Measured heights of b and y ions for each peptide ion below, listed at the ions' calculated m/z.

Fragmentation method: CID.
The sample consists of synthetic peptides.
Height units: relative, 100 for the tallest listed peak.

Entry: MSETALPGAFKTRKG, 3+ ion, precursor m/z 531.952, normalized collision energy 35
204.134;0.9% <y2>
219.080;9.0% <b2>
231.145;1.7% <y4^2>
295.193;0.5% <y5^2>
348.122;6.1% <b3>
360.235;1.7% <y3>
404.245;2.7% <y7^2>
432.756;5.8% <y8^2>
449.170;7.8% <b4>
461.283;5.5% <y4>
481.283;27.4% <y9^2>
520.207;21.0% <b5>
537.825;2.9% <y10^2>
567.287;1.1% <b11^2>
573.343;33.2% <y11^2>
589.378;2.5% <y5>
623.867;54.4% <y12^2>
633.291;2.4% <b6>
688.388;90.6% <y13^2>
730.344;0.7% <b7>
731.904;100.0% <y14^2>
736.446;4.0% <y6>
759.909;2.5% <b14^2>
787.365;0.9% <b8>
807.484;0.8% <y7>
858.403;2.7% <b9>
864.505;1.1% <y8>
961.558;1.1% <y9>
1005.471;0.1% <b10>
1234.614;0.1% <b12>
1246.727;0.1% <y12>

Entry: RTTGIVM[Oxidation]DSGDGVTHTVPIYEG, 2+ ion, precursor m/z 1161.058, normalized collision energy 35
359.204;0.3% <b3>
368.145;6.0% <y3>
416.225;0.7% <b4>
481.229;1.2% <y4>
529.309;3.1% <b5>
575.264;0.4% <b11^2>
578.282;70.1% <y5>
603.775;1.1% <b12^2>
628.378;3.9% <b6>
653.309;0.4% <b13^2>
672.825;0.3% <y13^2>
677.350;11.7% <y6>
716.341;1.0% <y14^2>
773.855;2.9% <y15^2>
775.413;3.9% <b7>
778.398;1.5% <y7>
822.886;17.3% <b16^2>
847.372;0.8% <y16^2>
872.420;37.8% <b17^2>
890.440;52.5% <b8>
915.457;7.3% <y8>
920.947;10.1% <b18^2>
953.449;0.4% <y18^2>
977.472;31.1% <b9>
977.489;31.1% <b19^2>
1016.505;17.4% <y9>
1032.483;1.1% <y20^2>
1034.494;1.4% <b10>
1059.020;21.0% <b20^2>
1115.573;1.9% <y10>
1123.542;55.0% <b21^2>
1149.521;34.8% <b11>
1172.595;23.3% <y11>
1206.542;2.2% <b12>
1287.622;2.2% <y12>
1305.610;18.3% <b13>
1344.643;2.0% <y13>
1406.658;12.8% <b14>
1431.675;34.0% <y14>
1543.717;13.1% <b15>
1546.702;3.4% <y15>
1644.765;8.9% <b16>
1693.737;3.6% <y16>
1743.833;100.0% <b17>
1792.806;2.4% <y17>
1840.886;0.3% <b18>

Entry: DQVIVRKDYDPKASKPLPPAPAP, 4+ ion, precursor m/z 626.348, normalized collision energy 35
187.108;1.3% <y2>
244.093;3.9% <b2>
280.508;0.3% <b7^3>
284.160;9.6% <y3>
343.161;2.8% <b3>
355.198;1.5% <y4>
356.211;0.6% <b6^2>
373.205;0.6% <b9^3>
391.905;0.6% <y12^3>
411.547;0.9% <b10^3>
420.259;0.5% <b7^2>
424.255;0.7% <y13^3>
444.271;0.7% <y9^2>
452.250;1.5% <y5>
456.245;2.1% <b4>
462.598;1.0% <y14^3>
477.772;2.0% <b8^2>
486.596;1.4% <b12^3>
487.787;0.9% <y10^2>
510.275;1.6% <b13^3>
516.952;2.4% <y15^3>
523.306;2.1% <y11^2>
539.286;2.6% <b14^3>
549.303;7.7% <y6>
597.993;100.0% <y17^3>
614.335;5.4% <b16^3>
616.817;46.1% <b10^2>
635.880;65.4% <y13^2>
652.030;11.0% <b17^3>
662.387;1.2% <y7>
665.344;7.6% <b11^2>
683.049;1.8% <y19^3>
684.381;2.9% <b18^3>
693.393;1.1% <y14^2>
711.415;2.7% <b6>
716.732;3.4% <b19^3>
720.744;3.9% <y20^3>
729.391;5.9% <b12^2>
753.767;15.1% <y21^3>
759.440;6.7% <y8>
774.925;12.6% <y15^2>
808.426;2.8% <b14^2>
832.438;13.6% <y16^2>
839.510;2.4% <b7>
872.473;10.9% <b15^2>
887.535;1.0% <y9>
896.486;0.9% <y17^2>
954.537;2.1% <b8>
974.536;0.8% <y18^2>
974.567;0.8% <y10>
977.541;1.8% <b17^2>
1024.070;0.6% <y19^2>
1026.068;0.5% <b18^2>
1045.604;2.2% <y11>
1074.594;0.5% <b19^2>
1080.612;0.3% <y20^2>
1110.113;0.2% <b20^2>
1117.600;0.2% <b9>
1130.147;0.3% <y21^2>
1158.639;0.2% <b21^2>
1232.627;6.7% <b10>
1270.752;0.2% <y13>
1329.680;0.1% <b11>
1548.842;0.1% <y15>

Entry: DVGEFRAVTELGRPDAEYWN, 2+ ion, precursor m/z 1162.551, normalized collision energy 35
401.167;0.3% <b4>
548.235;1.0% <b5>
609.312;7.0% <b11^2>
610.788;1.8% <y10^2>
611.246;1.8% <y4>
637.822;0.5% <b12^2>
675.310;0.7% <y11^2>
682.283;0.4% <y5>
704.336;4.2% <b6>
715.873;5.0% <b13^2>
764.399;26.9% <b14^2>
775.368;3.4% <y13^2>
775.373;3.4% <b7>
797.310;0.5% <y6>
821.913;100.0% <b15^2>
857.431;4.0% <b16^2>
874.442;3.0% <b8>
894.363;4.7% <y7>
921.953;16.8% <b17^2>
962.471;23.2% <y16^2>
975.489;7.6% <b9>
1003.484;9.2% <b18^2>
1050.464;4.3% <y8>
1055.503;3.2% <y18^2>
1096.524;99.2% <b19^2>
1105.037;58.5% <y19^2>
1107.485;3.3% <y9>
1217.616;5.9% <b11>
1220.569;12.8% <y10>
1274.638;2.2% <b12>
1349.612;1.9% <y11>
1430.739;3.4% <b13>
1450.660;3.0% <y12>
1527.791;1.6% <b14>
1549.728;4.7% <y13>
1620.765;3.3% <y14>
1776.866;0.9% <y15>

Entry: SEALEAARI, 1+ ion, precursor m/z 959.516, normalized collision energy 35
288.119;3.8% <b3>
288.203;3.8% <y2>
359.240;1.7% <y3>
401.203;1.6% <b4>
430.277;26.9% <y4>
530.246;2.8% <b5>
559.320;3.4% <y5>
601.283;4.9% <b6>
672.320;6.6% <b7>
672.404;6.6% <y6>
743.441;100.0% <y7>
828.421;31.8% <b8>
872.484;1.6% <y8>

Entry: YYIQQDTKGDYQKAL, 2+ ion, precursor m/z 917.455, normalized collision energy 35
327.134;15.1% <b2>
331.234;7.3% <y3>
440.218;6.2% <b3>
459.293;2.2% <y4>
461.753;0.1% <y8^2>
512.277;0.7% <y9^2>
549.267;0.2% <b9^2>
568.277;7.0% <b4>
622.356;13.6% <y5>
696.335;9.1% <b5>
697.849;9.2% <y12^2>
737.383;3.0% <y6>
752.341;9.5% <b12^2>
754.391;27.6% <y13^2>
794.404;15.1% <y7>
811.362;14.6% <b6>
816.389;17.5% <b13^2>
835.923;5.8% <y14^2>
851.907;100.0% <b14^2>
912.410;0.1% <b7>
922.499;1.2% <y8>
1023.547;24.2% <y9>
1040.505;8.2% <b8>
1097.526;2.5% <b9>
1138.574;13.4% <y10>
1212.553;25.7% <b10>
1266.632;8.7% <y11>
1375.616;9.2% <b11>
1394.691;5.4% <y12>
1503.675;17.3% <b12>
1507.775;1.4% <y13>
1631.770;0.6% <b13>

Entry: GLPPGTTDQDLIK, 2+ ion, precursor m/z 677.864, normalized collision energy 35
260.197;0.1% <y2>
268.166;0.2% <b3>
365.218;0.1% <b4>
366.200;0.1% <y6^2>
373.281;0.2% <y3>
422.240;0.1% <b5>
467.248;0.1% <y8^2>
488.308;0.1% <y4>
495.759;0.1% <y9^2>
523.287;0.2% <b6>
544.285;0.7% <y10^2>
592.812;100.0% <y11^2>
616.366;0.6% <y5>
624.335;0.2% <b7>
649.354;0.5% <y12^2>
731.393;0.2% <y6>
739.362;0.2% <b8>
832.441;0.4% <y7>
867.421;0.1% <b9>
933.489;0.2% <y8>
982.448;0.1% <b10>
990.510;0.2% <y9>
1087.563;1.9% <y10>
1095.532;0.1% <b11>
1184.616;0.6% <y11>
1208.616;0.3% <b12>

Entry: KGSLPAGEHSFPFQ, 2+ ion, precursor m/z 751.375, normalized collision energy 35
273.156;0.2% <b3>
294.145;5.0% <y2>
306.179;0.1% <b7^2>
386.240;6.8% <b4>
391.198;42.6% <y3>
439.230;0.7% <b9^2>
446.203;0.1% <y7^2>
474.714;0.1% <y8^2>
482.746;2.3% <b10^2>
483.293;2.3% <b5>
510.233;0.1% <y9^2>
538.266;10.4% <y4>
554.330;2.1% <b6>
556.280;4.8% <b11^2>
558.759;1.6% <y10^2>
604.807;13.5% <b12^2>
611.351;1.1% <b7>
615.301;0.3% <y11^2>
625.298;2.3% <y5>
678.341;32.0% <b13^2>
687.328;3.0% <y13^2>
740.394;5.6% <b8>
762.357;5.0% <y6>
877.453;14.0% <b9>
891.400;0.8% <y7>
948.421;3.6% <y8>
964.485;13.1% <b10>
1019.458;1.7% <y9>
1111.553;100.0% <b11>
1116.511;24.9% <y10>
1208.606;0.7% <b12>
1229.595;1.0% <y11>
1316.627;0.9% <y12>
1355.674;3.7% <b13>
1373.648;3.7% <y13>

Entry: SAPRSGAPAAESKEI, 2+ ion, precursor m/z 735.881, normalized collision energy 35
261.145;0.4% <y2>
389.239;2.9% <y3>
398.209;0.4% <b9^2>
412.230;1.9% <b4>
433.728;2.1% <b10^2>
458.243;1.1% <y9^2>
476.271;7.7% <y4>
498.249;4.2% <b11^2>
556.284;2.3% <b6>
605.314;9.0% <y5>
605.812;9.0% <b13^2>
627.321;25.0% <b7>
656.846;21.5% <y13^2>
670.334;100.0% <b14^2>
676.351;2.3% <y6>
692.365;0.9% <y14^2>
724.374;1.3% <b8>
747.388;0.3% <y7>
795.411;6.7% <b9>
844.441;12.8% <y8>
866.448;14.5% <b10>
915.478;1.7% <y9>
995.490;39.0% <b11>
1059.532;1.9% <y11>
1082.522;24.4% <b12>
1210.617;8.2% <b13>
1312.686;1.0% <y13>

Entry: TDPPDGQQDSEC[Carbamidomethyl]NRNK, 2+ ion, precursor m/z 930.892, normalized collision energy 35
314.135;0.1% <b3>
526.214;0.1% <b5>
531.300;0.2% <y4>
583.236;0.1% <b6>
668.289;3.9% <y11^2>
691.330;0.2% <y5>
711.294;0.1% <b7>
725.802;1.3% <y12^2>
774.329;0.3% <y13^2>
820.373;0.4% <y6>
822.855;100.0% <y14^2>
839.353;0.1% <b8>
857.840;0.3% <b15^2>
880.369;0.1% <y15^2>
907.405;1.8% <y7>
954.380;0.4% <b9>
1022.432;0.3% <y8>
1041.412;0.1% <b10>
1150.491;0.1% <y9>
1170.455;0.1% <b11>
1278.549;0.1% <y10>
1330.485;0.2% <b12>
1335.571;1.4% <y11>
1444.528;0.1% <b13>
1450.598;0.2% <y12>
1547.650;0.1% <y13>

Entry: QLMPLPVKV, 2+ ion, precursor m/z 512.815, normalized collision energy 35
242.150;19.1% <b2>
246.181;21.6% <y2>
278.197;0.6% <y5^2>
326.723;34.2% <y6^2>
345.250;4.9% <y3>
373.190;19.4% <b3>
392.243;12.4% <y7^2>
442.302;100.0% <y4>
454.275;98.5% <b8^2>
470.243;12.1% <b4>
555.386;4.9% <y5>
583.327;8.8% <b5>
652.439;68.5% <y6>
680.380;1.4% <b6>
779.448;15.2% <b7>
783.480;23.5% <y7>
907.543;17.7% <b8>